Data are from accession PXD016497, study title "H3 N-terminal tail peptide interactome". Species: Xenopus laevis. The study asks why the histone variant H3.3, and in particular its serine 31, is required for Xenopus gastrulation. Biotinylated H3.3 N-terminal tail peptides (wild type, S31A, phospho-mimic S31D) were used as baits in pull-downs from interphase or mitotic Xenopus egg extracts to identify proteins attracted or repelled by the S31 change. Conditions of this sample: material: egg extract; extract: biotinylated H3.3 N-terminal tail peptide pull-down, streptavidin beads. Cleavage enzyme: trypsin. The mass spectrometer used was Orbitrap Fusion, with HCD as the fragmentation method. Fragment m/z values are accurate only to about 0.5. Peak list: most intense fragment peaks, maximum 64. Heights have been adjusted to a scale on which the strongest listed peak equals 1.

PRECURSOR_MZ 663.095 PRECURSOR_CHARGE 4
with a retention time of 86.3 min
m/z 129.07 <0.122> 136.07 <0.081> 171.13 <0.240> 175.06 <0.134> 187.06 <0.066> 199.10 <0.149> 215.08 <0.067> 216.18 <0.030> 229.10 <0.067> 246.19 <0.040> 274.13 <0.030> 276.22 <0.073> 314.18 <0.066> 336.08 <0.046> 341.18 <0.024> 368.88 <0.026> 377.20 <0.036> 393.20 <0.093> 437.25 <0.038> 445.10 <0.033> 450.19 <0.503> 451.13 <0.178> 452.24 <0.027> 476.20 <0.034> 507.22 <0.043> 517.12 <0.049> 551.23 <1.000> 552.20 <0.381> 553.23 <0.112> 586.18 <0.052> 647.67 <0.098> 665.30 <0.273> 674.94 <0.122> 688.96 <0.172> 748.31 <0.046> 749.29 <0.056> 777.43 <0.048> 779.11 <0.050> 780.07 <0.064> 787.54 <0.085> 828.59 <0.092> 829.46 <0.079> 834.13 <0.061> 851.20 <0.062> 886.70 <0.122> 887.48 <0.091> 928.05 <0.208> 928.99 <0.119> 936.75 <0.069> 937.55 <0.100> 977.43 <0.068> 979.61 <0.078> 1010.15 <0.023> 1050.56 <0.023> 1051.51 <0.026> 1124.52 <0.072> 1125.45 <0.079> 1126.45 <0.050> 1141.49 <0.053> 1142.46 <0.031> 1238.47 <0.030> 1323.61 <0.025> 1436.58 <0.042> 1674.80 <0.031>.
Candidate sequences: {"VVDGSKFDEFKALYGDTLITGFAR": "99%"}
Modified residues: none | Molecular formula: C122H185N29O37 | Monoisotopic mass: 2648.3486 Da | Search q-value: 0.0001 | Observed mass: 2648.351 Da | Residues whose order the peaks leave open: G4-K6, F7-E9, K11-A12, G15-D16
Ion assignments:
551.23,y5
450.19,y4
552.20,y5 isotope
171.13,a2
928.05,b17-H2O 2+
451.13,y4 isotope
688.96,y18 3+
199.10,b2
175.06,y1
886.70,b16 2+
393.20,y3
136.07,immonium Y
276.22,y5 2+
1124.52,b10
977.43,b9
229.10,y2-NH3
314.18,b3
586.18,b6
777.43,y7
1436.58,b13
246.19,y2
1323.61,b12
1050.56,y10